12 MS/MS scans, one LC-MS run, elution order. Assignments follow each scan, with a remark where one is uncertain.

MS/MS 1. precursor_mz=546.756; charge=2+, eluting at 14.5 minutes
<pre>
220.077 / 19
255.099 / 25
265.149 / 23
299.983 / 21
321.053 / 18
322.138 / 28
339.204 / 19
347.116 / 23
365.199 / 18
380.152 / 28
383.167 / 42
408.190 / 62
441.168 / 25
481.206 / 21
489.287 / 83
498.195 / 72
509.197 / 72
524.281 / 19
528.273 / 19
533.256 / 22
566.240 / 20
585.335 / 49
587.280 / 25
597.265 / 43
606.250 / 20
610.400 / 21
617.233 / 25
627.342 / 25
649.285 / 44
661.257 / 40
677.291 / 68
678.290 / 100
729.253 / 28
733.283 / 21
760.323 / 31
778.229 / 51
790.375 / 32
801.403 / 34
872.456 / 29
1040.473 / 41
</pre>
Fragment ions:
489.287 y4
661.257 b6
760.323 b7
Candidate: YDSTHGVWK, probability 0.90
Mods: none; Cleavages seen: 3 of 8

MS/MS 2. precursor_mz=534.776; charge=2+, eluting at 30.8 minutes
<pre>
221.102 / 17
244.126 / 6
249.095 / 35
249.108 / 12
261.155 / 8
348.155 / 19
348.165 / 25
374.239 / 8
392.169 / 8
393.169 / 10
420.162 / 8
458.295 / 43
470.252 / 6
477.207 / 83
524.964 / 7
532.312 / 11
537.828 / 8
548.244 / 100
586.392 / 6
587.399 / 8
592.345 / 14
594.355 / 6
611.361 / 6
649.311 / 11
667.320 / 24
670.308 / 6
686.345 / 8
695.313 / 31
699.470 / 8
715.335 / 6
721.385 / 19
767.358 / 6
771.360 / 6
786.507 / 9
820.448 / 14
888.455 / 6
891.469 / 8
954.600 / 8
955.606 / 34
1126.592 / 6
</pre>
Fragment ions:
261.155 y2
374.239 y3
592.345 y5
721.385 y6
470.252 y8(2+)
348.155 b3
477.207 b4
548.244 b5
695.313 b6
244.126 y2-NH3
Candidate: EAFEAFINK, probability 0.85
Mods: none; Cleavages seen: 6 of 8; From protein: Cullin-4A (cul4a, A0A8C9ZCA8)

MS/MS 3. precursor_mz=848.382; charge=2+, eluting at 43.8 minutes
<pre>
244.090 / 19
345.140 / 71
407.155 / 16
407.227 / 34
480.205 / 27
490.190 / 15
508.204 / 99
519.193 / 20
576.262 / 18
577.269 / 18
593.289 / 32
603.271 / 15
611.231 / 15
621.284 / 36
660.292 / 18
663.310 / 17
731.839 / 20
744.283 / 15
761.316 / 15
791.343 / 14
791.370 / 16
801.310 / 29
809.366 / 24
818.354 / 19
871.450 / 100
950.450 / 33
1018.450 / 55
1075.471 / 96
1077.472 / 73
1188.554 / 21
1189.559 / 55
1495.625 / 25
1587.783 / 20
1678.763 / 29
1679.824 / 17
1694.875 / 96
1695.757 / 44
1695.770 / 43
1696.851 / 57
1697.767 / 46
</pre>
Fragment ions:
663.310 y5
1018.450 y8
1075.471 y9
1188.554 y10
345.140 b3
508.204 b4
621.284 b5
490.190 b4-H2O
603.271 b5-H2O
660.292 b6-H2O
480.205 a4
593.289 a5
1695.757 precursor
407.155 int DQY
744.283 int PEEC[Carbamidomethyl]LD
Candidate: TDQYLGPEEC[Carbamidomethyl]LDQK, probability 0.90
Mods: carbamidomethylation on C10; Cleavages seen: 5 of 13; From protein: trypsin (CFI, A0A8K9XLC9)

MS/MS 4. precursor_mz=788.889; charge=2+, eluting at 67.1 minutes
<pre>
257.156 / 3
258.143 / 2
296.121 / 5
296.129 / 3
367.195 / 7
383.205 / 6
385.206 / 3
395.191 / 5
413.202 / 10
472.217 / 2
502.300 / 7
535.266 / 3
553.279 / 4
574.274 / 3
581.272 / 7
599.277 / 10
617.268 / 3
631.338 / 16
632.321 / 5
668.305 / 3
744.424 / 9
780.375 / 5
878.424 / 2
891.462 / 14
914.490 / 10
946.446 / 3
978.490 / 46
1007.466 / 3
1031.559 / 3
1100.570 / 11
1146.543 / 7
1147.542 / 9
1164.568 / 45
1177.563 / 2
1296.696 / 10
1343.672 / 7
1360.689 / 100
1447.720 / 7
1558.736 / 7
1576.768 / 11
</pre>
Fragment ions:
502.300 y4
631.338 y5
744.424 y6
891.462 y7
978.490 y8
1164.568 y9
632.321 y10(2+)
1360.689 y11
1447.720 y12
413.202 b4
599.277 b5
258.143 y2-NH3
914.490 y8-CH4SO
1100.570 y9-CH4SO
1147.542 y9-NH3
574.274 y9-NH3(2+)
1296.696 y11-CH4SO
1343.672 y11-NH3
296.121 b3-H2O
395.191 b4-H2O
581.272 b5-H2O
668.305 b6-H2O
385.206 a4
780.375 precursor-NH3(2+)
1576.768 precursor
383.205 int PVW
Candidate: ESPVWSM[Oxidation]IENLQK, probability 0.99
Mods: oxidation on M7; Cleavages seen: 9 of 12
Probably co-isolated: DWVAVESDSSDVLR/2 at m/z 789.38, with b4 472.217, y8 878.424, y9 1007.466, y11 1177.563

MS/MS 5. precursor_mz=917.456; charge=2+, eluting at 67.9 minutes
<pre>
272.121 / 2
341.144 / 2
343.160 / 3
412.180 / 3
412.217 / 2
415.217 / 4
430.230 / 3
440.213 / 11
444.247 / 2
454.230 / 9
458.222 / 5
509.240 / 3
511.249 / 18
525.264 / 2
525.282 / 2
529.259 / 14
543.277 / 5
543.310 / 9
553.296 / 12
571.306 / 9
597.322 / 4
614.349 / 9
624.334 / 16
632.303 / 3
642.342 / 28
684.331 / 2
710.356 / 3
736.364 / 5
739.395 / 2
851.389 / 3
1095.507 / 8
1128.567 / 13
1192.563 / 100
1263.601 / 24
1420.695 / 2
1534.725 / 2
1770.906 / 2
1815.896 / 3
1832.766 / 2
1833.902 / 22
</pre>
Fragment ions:
509.240 y4
736.364 y6
851.389 y7
1095.507 y9
1192.563 y10
1263.601 y11
632.303 y11(2+)
1534.725 y14
415.217 b4
571.306 b6
642.342 b7
739.395 b8
1128.567 y10-CH4SO
454.230 b5-H2O
553.296 b6-H2O
624.334 b7-H2O
543.310 a6
614.349 a7
1833.902 precursor
272.121 int VDG
343.160 int DNI
684.331 int PPFDNI
Candidate: ISVDGVAPPFDNIM[Oxidation]SQK, probability 0.99
Mods: oxidation on M14; Cleavages seen: 8 of 16

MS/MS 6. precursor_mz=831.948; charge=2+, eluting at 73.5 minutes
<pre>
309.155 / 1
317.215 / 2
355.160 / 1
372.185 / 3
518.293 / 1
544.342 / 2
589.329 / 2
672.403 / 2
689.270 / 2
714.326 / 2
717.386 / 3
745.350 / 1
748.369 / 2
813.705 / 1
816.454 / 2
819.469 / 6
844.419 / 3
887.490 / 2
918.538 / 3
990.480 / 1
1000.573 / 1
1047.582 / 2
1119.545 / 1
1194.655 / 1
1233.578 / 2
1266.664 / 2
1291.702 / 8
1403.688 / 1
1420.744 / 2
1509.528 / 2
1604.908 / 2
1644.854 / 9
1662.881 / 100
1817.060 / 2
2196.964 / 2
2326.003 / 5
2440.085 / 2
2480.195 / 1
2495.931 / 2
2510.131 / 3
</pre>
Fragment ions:
317.215 y3
544.342 y5
672.403 y6
819.469 y7
918.538 y8
1047.582 y9
1194.655 y10
1291.702 y11
1420.744 y12
372.185 b3
745.350 b6
844.419 b7
1119.545 b9
1233.578 b10
1403.688 b12
355.160 b3-NH3
1662.881 precursor
748.369 int PFEVFQ
Candidate: KNEPFEVFQNLGLK, probability 0.99
Mods: none; Cleavages seen: 11 of 13

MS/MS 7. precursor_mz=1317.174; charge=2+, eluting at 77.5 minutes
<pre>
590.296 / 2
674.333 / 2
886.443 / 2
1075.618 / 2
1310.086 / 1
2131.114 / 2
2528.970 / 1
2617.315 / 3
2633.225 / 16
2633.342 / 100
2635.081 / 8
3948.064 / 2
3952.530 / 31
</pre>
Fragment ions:
1075.618 y10
2131.114 y23
886.443 b10
2633.342 precursor
Candidate: SMGQVGLGGVPGDGFGAAPAPPPIQTVR, probability 0.60

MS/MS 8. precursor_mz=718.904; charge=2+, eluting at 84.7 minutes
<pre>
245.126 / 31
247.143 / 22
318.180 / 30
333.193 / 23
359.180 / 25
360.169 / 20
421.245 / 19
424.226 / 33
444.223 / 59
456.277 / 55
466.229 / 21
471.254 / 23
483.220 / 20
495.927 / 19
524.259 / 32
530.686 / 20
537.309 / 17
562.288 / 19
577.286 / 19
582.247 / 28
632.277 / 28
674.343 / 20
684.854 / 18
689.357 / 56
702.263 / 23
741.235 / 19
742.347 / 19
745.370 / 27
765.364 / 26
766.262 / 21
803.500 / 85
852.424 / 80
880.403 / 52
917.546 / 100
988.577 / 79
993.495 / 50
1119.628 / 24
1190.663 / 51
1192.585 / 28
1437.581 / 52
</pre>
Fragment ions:
803.500 y7
917.546 y8
988.577 y9
1119.628 y10
1190.663 y11
247.143 b2
318.180 b3
Candidate: VFAMANPFIVISK, probability 0.90
Mods: none; Cleavages seen: 5 of 12

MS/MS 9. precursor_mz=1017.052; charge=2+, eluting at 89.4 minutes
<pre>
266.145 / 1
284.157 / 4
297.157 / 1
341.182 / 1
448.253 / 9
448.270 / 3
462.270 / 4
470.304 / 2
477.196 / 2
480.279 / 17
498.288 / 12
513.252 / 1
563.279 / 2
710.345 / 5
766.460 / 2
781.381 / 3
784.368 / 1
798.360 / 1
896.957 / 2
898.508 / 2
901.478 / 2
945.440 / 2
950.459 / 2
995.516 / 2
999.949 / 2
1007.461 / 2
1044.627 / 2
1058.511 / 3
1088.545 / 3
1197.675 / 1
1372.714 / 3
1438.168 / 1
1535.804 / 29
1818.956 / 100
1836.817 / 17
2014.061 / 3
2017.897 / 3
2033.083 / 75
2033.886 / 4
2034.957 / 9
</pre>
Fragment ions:
448.253 y4
563.279 y5
710.345 y6
781.381 y7
995.516 y9
1535.804 y15
1818.956 y18
498.288 b5
901.478 y18-NH3(2+)
480.279 b5-H2O
2033.083 precursor
284.157 int PSV
341.182 int PVGS
Candidate: TIPSVPVGSSLTLAFDPGFK, probability 0.90
Mods: none; Cleavages seen: 7 of 19

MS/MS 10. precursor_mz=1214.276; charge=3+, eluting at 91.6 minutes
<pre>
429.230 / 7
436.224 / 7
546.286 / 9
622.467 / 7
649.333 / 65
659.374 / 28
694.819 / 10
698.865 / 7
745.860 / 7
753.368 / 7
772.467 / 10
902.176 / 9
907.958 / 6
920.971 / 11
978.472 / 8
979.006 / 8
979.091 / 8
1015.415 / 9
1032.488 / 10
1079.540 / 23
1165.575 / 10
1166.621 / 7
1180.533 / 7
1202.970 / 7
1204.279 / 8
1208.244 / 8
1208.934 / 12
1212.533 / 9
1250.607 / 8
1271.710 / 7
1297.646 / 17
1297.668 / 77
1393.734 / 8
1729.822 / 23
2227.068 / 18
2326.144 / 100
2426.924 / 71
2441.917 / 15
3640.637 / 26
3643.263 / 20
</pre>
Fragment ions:
546.286 y5
659.374 y6
772.467 y7
1297.668 y12
649.333 y12(2+)
698.865 y13(2+)
1032.488 b10
1729.822 b17
2227.068 b22-H2O
2326.144 b23-H2O
429.230 int LLDS
Candidate: VTFDEAGNVVQSTGNPILLDSSVPEDPSILADVNK, probability 0.60

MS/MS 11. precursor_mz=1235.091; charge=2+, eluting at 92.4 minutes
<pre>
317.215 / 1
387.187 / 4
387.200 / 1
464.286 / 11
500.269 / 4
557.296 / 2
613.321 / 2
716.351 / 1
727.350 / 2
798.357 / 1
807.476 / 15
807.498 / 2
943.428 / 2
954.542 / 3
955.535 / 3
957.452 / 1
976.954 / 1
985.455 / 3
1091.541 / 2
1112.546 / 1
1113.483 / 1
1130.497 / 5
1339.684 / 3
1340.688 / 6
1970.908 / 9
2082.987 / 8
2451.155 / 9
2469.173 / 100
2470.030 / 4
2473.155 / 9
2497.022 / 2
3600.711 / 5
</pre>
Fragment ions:
317.215 y3
464.286 y4
807.476 y7
954.542 y8
1339.684 y11
985.455 y18(2+)
2082.987 y19
1091.541 y20(2+)
387.187 b4
500.269 b5
557.296 b6
1130.497 b12
976.954 y18-NH3(2+)
798.357 b9-NH3
2469.173 precursor
Candidate: DTAVIGGNSEGEPC[Carbamidomethyl]QFPFVFLGK, probability 0.90
Mods: carbamidomethylation on C14; Cleavages seen: 9 of 22

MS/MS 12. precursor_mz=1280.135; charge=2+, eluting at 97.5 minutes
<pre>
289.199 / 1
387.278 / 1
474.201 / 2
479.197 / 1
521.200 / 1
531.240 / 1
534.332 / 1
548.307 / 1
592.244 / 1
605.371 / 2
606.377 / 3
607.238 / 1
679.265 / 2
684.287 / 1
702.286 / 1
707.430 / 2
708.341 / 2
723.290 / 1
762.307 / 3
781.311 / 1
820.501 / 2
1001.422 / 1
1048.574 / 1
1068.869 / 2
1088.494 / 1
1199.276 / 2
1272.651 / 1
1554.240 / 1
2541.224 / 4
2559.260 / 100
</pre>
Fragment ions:
387.278 y3
534.332 y4
605.371 y5
592.244 b6
679.265 b7
762.307 b8-H2O
2559.260 precursor
Candidate: NADGAYSTFGQGLGNTWLTAFVLR, probability 0.60

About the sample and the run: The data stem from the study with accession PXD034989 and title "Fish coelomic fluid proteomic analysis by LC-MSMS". For digestion, trypsin was used. Data acquired on timsTOF Pro.